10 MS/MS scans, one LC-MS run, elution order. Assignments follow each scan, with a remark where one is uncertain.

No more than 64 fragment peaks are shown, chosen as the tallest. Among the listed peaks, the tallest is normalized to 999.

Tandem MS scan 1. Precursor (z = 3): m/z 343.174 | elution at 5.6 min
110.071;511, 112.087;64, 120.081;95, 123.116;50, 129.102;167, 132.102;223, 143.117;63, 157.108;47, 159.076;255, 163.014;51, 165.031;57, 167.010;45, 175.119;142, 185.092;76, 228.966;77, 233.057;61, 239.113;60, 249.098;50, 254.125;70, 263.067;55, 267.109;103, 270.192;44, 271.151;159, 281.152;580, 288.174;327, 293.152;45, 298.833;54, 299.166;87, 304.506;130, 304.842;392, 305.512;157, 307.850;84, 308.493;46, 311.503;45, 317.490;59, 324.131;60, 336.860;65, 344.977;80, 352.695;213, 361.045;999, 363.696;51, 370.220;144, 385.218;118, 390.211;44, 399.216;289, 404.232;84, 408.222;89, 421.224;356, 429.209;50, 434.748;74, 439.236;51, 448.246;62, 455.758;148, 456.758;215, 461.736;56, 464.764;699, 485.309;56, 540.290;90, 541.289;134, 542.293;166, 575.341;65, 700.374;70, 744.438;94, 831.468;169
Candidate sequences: unassigned

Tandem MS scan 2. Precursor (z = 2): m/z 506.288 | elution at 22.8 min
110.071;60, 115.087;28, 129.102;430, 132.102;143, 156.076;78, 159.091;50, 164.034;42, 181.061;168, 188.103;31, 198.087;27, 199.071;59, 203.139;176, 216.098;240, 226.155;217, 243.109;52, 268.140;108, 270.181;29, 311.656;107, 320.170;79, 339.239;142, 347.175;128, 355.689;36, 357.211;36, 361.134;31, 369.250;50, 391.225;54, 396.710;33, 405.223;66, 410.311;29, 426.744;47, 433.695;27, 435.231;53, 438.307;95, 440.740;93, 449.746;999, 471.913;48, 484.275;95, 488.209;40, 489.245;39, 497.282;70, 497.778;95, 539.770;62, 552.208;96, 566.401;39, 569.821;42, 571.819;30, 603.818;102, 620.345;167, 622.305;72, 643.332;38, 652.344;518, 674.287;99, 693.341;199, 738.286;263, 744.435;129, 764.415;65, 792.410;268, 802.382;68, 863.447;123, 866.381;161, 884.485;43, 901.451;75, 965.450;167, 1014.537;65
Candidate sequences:
- [-17.0265]-QRTNRAVAL, probability 90%
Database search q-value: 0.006
Source protein: Progranulin (GRN, P28799)
Peaks accounted for: b7-NH3 792.410; b6-NH3 693.341; y2 203.139; y1 132.102; y7 744.435; b6-NH3++ 347.175; b8-NH3 863.447; b2 268.140; b5-NH3++ 311.656; p-NH3++ 497.778; b8++ 440.740; b5++ 320.170; b5-NH3 622.305; p-H2O++ 497.282; b7++ 405.223; b6++ 355.689; b7-NH3++ 396.710
Probably mixed in: SQPKIVKWDRDM[+15.9949] (3+), giving b2 216.098; y4 552.208; y5 738.286; y6 866.381; y7 965.450

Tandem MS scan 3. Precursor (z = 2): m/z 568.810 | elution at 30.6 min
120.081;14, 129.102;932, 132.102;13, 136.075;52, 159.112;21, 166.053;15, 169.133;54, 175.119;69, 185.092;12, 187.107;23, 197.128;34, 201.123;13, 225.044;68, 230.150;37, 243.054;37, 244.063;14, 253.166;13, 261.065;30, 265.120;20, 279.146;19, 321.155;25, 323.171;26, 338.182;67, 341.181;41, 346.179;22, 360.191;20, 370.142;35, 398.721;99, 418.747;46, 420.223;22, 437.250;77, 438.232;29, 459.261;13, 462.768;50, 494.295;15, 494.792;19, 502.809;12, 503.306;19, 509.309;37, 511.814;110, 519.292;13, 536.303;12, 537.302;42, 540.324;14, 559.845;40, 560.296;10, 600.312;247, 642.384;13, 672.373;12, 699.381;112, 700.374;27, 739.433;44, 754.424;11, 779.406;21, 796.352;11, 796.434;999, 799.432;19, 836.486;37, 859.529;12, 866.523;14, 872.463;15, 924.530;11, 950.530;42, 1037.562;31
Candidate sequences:
- [-17.0265]-QTKPVYVYR, probability 99%
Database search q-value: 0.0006
Source protein: Transcriptional regulator ATRX (ATRX, P46100)
Peaks accounted for: y6 796.434; y4 600.312; y5 699.381; y6++ 398.721; y3 437.250; y1 175.119; y2 338.182; PV-CO internal 169.133; Y immonium 136.075; y7++ 462.768; b5 537.302; b3 341.181; a5 509.309; TK internal 230.150; PV internal 197.128; b4 438.232; b3-H2O 323.171; y2-NH3 321.155; b4-H2O 420.223; y6-NH3 779.406; PVY internal 360.191; b7 799.432; PVYV internal 459.261; b5-H2O 519.292; a2 185.092; y7 924.530; p-NH3++ 560.296

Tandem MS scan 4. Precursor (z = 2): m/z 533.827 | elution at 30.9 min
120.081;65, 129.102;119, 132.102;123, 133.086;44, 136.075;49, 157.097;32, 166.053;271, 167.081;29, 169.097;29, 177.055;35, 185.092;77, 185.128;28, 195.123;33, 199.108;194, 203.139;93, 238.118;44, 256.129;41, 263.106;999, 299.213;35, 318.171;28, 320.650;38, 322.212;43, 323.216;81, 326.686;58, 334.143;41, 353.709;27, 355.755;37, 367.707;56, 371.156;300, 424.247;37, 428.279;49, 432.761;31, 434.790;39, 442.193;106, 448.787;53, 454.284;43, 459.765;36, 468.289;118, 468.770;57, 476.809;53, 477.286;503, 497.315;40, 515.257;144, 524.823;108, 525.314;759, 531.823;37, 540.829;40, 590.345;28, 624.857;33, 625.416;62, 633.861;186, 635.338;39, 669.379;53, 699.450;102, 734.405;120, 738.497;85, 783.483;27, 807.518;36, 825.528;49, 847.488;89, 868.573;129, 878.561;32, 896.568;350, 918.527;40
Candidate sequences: unidentified

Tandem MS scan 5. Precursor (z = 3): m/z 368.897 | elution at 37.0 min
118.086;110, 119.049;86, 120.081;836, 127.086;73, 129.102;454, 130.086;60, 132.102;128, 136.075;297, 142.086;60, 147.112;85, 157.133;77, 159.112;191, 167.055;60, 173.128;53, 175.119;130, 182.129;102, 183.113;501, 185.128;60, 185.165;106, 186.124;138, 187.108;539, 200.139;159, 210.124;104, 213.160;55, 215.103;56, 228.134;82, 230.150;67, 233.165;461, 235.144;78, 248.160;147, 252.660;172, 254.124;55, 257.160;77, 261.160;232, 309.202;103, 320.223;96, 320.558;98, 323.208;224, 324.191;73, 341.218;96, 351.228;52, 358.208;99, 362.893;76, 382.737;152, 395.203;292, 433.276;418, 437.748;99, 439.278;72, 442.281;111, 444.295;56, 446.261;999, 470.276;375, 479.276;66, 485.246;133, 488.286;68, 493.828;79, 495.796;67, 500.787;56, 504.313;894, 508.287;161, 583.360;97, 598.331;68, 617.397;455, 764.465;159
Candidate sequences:
- QVLFLAGKTK, probability 99%
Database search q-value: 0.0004
Source protein: E3 ubiquitin-protein ligase UBR2 (UBR2, Q8IWV8)
Peaks accounted for: y5 504.313; F immonium 120.081; LF-CO internal 233.165; y6 617.397; y1-H2O 129.102; y4 433.276; b4-H2O 470.276; LF internal 261.160; b3-H2O 323.208; y5++ 252.660; y7 764.465; a2 200.139; y7++ 382.737; y2 248.160; GK internal 186.124; VL-CO internal 185.165; b2-H2O 210.124; y6++ 309.202; AGKT internal 358.208; b5-H2O 583.360; b3 341.218; y1 147.112; b2 228.134; AGK internal 257.160; LA-CO internal 157.133; p-H2O+++ 362.893; b3-NH3 324.191; y8++ 439.278; b4 488.286; y2-H2O 230.150; LA internal 185.128; y1-NH3 130.086; VL internal 213.160

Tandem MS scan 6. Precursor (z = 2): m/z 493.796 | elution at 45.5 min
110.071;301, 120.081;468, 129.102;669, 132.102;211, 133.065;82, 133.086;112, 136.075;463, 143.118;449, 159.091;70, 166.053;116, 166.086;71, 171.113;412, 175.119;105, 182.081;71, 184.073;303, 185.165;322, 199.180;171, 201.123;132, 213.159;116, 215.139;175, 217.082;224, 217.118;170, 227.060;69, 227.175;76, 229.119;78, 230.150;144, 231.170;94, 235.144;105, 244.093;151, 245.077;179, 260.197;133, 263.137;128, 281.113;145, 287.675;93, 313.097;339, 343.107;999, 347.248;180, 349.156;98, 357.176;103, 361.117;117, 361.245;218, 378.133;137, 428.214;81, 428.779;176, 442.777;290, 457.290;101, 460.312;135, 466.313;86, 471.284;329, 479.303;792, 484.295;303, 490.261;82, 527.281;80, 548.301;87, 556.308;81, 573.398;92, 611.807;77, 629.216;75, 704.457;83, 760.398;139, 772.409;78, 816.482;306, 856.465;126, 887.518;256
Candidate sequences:
- VADQIVTKL, probability 99%
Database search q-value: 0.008
Source protein: DNA topoisomerase 2-alpha (TOP2A, P11388)
Peaks accounted for: a2 143.118; b2 171.113; y7 816.482; y8 887.518; y3 361.245; y1 132.102; y4 460.312; y2 260.197; y5 573.398; b5 527.281

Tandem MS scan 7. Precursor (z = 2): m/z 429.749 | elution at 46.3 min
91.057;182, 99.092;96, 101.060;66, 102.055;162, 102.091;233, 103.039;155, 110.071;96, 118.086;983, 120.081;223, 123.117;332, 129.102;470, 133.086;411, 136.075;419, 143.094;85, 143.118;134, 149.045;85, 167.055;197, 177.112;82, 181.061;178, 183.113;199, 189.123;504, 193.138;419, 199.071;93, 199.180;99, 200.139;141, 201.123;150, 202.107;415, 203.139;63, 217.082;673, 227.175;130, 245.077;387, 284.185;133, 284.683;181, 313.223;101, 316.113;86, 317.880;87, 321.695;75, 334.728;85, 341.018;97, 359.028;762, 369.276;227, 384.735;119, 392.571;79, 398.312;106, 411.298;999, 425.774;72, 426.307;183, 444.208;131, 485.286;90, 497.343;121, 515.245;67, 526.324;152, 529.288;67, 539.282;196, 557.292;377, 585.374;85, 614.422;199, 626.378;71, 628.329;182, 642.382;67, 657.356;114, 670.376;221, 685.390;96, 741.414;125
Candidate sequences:
- DEAKLIAV, probability 95%
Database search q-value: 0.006
Source protein: Cytoskeleton-associated protein 5 (CKAP5, Q14008)
Peaks accounted for: y1 118.086; a2 217.082; y2 189.123; b2 245.077; b5 557.292; b6 670.376; y6 614.422; b5-H2O 539.282; AKLI internal 426.307; E immonium 102.055; b4 444.208; b7 741.414; AKL internal 313.223; b3 316.113; a6 642.382

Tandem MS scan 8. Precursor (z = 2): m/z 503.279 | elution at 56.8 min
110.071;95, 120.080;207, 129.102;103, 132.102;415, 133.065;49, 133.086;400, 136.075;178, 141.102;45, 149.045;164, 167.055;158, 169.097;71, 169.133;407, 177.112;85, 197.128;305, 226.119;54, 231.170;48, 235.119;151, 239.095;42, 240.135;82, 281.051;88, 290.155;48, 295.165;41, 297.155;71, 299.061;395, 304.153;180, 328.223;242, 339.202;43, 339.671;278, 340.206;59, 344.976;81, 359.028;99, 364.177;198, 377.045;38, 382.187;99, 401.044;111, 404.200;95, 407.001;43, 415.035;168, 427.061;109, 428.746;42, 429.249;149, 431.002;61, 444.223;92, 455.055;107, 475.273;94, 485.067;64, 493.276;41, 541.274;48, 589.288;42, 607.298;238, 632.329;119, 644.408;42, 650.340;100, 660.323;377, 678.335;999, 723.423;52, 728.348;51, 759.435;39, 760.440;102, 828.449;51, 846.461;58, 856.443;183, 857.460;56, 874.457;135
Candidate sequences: unknown

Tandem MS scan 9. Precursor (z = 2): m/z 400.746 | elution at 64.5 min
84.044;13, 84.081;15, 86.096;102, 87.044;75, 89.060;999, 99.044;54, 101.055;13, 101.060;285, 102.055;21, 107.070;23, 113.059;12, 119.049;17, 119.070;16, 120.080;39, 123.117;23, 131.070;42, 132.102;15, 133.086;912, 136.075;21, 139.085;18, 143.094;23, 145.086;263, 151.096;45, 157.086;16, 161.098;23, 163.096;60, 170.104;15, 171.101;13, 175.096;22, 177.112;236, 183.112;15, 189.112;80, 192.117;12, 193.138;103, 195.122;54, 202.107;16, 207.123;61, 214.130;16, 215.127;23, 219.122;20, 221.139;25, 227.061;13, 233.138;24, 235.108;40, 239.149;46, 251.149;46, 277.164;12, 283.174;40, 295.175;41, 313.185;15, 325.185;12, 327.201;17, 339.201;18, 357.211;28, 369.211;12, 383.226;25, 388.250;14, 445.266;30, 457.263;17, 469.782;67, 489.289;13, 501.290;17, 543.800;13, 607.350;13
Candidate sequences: no reliable match

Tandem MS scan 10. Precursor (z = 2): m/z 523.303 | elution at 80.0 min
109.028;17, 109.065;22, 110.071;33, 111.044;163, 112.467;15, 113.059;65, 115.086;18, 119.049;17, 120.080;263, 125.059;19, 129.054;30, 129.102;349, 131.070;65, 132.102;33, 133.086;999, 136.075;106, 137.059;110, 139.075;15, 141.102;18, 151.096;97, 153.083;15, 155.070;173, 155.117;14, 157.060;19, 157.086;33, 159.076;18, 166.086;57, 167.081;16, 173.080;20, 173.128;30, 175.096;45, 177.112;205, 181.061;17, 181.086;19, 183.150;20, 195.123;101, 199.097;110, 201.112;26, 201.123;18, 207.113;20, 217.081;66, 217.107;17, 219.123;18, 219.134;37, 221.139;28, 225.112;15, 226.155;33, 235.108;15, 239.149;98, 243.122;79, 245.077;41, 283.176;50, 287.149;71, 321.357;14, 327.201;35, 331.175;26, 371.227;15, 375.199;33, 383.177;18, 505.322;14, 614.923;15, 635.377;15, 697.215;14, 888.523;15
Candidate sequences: no confident match

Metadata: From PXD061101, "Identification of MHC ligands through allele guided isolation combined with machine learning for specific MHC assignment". Sample species: Homo sapiens. The study tests how the acetonitrile concentration used to elute MHC class I ligands from C18 cartridges changes which ligands are recovered, including modified peptides and allele-specific ligands. Immunoprecipitated MHC eluates from one cell line lysate were split and eluted with 5%, 20%, 35%, 50% acetonitrile or a sequential mix. The data also support a new MHC class I ligand prediction algorithm. Recorded for this sample: strain: LP-1; material: cell line MHC class I immunopeptides; extract: sequential acetonitrile elution (mix). Enzyme: none (no digestion step). These are HCD spectra acquired on Q Exactive.